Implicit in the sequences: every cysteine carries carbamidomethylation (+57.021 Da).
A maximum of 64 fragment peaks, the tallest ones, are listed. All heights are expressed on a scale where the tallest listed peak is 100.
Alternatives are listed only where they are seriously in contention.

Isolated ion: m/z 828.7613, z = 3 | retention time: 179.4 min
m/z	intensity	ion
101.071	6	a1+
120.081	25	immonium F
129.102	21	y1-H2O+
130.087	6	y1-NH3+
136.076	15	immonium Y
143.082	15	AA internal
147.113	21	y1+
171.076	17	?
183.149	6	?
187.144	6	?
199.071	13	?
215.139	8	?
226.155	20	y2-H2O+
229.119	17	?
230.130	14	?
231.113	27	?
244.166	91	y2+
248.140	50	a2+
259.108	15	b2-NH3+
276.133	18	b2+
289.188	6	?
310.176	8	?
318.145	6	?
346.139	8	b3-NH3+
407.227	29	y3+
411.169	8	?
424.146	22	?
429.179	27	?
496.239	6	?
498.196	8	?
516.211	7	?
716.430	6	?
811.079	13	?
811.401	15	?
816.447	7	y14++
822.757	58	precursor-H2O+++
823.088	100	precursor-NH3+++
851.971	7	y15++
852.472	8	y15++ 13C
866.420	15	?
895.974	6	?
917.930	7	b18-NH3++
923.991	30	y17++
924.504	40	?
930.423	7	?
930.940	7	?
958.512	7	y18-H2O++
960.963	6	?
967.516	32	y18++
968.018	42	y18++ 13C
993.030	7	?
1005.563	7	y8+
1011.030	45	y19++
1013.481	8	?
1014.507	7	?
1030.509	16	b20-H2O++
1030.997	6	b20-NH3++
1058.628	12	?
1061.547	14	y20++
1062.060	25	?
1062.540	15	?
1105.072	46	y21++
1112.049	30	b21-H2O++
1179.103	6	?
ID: QFSTSSGSAEEAALLESRILYPK
Confidence in the match: almost certain, 99%
Modifications: none; Formula: C109H174N28O38; Calculated mass: 2483.2544 Da; Error: +3.1 ppm; Explained intensity: 67%; Bond coverage: 11 of 22; From protein: Meprin A subunit alpha (MEP1A, Q16819); Protein positions: 316-338; Protein's organism: Homo sapiens; Neutral mass: 2483.262 Da; Order not shown by the fragments: Q1-F2, G7-S8, E10-L15, E16-L20

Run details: The biological source of the sample is Homo sapiens. Sample conditions: material: colorectal tissue, microdissected cells (FFPE); clinical group: normal mucosa. These are HCD spectra.